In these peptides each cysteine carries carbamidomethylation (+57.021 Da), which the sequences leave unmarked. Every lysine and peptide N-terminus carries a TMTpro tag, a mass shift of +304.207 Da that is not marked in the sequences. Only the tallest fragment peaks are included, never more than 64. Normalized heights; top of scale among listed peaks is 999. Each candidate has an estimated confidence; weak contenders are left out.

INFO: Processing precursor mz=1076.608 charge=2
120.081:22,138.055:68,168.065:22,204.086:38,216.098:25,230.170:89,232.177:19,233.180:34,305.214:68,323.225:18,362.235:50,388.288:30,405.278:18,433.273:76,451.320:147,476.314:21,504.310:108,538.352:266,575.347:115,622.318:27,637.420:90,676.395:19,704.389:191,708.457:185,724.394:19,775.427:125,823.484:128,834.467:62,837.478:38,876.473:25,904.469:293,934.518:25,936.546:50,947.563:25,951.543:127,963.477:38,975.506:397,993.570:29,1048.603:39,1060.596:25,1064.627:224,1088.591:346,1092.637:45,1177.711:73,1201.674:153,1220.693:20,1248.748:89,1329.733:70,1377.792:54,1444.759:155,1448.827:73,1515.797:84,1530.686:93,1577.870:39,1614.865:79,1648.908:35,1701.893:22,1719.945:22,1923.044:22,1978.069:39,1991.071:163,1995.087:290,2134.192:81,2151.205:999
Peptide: GAAAEAEAILQDAVSK
Assignment confidence: 0.99
PTMs: only the fixed ones
Molecular formula: C81[13C]14H160N20[15N]4O31
Theoretical neutral mass: 2151.2032 Da
Share of listed intensity explained: 62%
Bond coverage: 15 of 15
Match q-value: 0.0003
Measured neutral mass: 2151.201 Da
Residues whose order the peaks leave open: none
Fragment annotation:
451.320 → y1 +K
538.352 → y2 +S
637.420 → y3 +V
708.457 → y4 +A
823.484 → y5 +D
951.543 → y6 +Q
1064.627 → y7 +L
1177.711 → y8 +I
1248.748 → y9 +A
1377.792 → y10 +E
1448.827 → y11 +A
1577.870 → y12 +E
1648.908 → y13 +A
1719.945 → y14 +A
362.235 → b1 +G
433.273 → b2 +A
504.310 → b3 +A
575.347 → b4 +A
704.389 → b5 +E
775.427 → b6 +A
904.469 → b7 +E
975.506 → b8 +A
1088.591 → b9 +I
1201.674 → b10 +L
1329.733 → b11 +Q
1444.759 → b12 +D
1515.797 → b13 +A
1614.865 → b14 +V
1701.893 → b15 +S
934.518 → y6-NH3
405.278 → a2
476.314 → a3
676.395 → a5
876.473 → a7
1060.596 → a9
305.214 → cleaved tag

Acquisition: Species: Rattus norvegicus. The sample: material: hippocampus; time: young adult (8 weeks old at start); tmt mix: ethanol gavage and water gavage rats; fraction: 20. Proteolytic enzyme: trypsin. Spectra from Q Exactive HF.